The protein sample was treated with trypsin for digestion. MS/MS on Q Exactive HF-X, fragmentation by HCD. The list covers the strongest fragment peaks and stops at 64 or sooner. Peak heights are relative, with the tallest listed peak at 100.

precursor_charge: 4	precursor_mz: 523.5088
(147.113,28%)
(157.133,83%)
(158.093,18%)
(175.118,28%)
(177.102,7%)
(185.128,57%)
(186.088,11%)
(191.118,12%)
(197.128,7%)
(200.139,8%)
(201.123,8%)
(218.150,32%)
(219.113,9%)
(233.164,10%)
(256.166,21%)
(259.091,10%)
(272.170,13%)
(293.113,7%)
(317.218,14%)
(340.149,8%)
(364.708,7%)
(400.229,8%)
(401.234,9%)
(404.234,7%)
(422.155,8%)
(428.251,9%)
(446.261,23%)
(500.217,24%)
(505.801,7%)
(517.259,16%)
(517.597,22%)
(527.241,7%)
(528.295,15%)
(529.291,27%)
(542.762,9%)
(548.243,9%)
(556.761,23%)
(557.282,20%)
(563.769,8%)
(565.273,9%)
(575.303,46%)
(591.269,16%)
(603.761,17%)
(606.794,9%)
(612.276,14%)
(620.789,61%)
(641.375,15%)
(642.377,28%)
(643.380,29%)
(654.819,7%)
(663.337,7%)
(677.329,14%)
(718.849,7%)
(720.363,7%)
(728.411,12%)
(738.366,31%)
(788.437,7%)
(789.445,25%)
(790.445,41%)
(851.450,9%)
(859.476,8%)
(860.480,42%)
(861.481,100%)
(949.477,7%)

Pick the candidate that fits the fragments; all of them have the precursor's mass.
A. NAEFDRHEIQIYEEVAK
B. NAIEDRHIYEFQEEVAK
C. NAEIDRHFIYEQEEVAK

Answer: A, NAEFDRHEIQIYEEVAK. Matched b and y ions: 12 for A, 7 for B and 6 for C.

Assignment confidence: near certain
Peak identities: 147.113 = y1, 218.150 = y2, 317.218 = y3, 446.261 = y4, 575.303 = y5, 738.366 = y6, 851.450 = y7, 186.088 = b2, 500.217 = b8²⁺, 556.761 = b9²⁺, 620.789 = b10²⁺, 677.329 = b11²⁺, 200.139 = y2-H2O, 201.123 = y2-NH3, 428.251 = y4-H2O, 720.363 = y6-H2O, 548.243 = b9-NH3²⁺, 612.276 = b10-NH3²⁺, 158.093 = a2, 422.155 = internal YEE
Probably mixed in: AIAFLQQPR (2+, m/z 522.30): 175.118 = y1, 185.128 = b2, 256.166 = b3, 272.170 = y2, 400.229 = y3, 641.375 = y5, 788.437 = y6, 859.476 = y7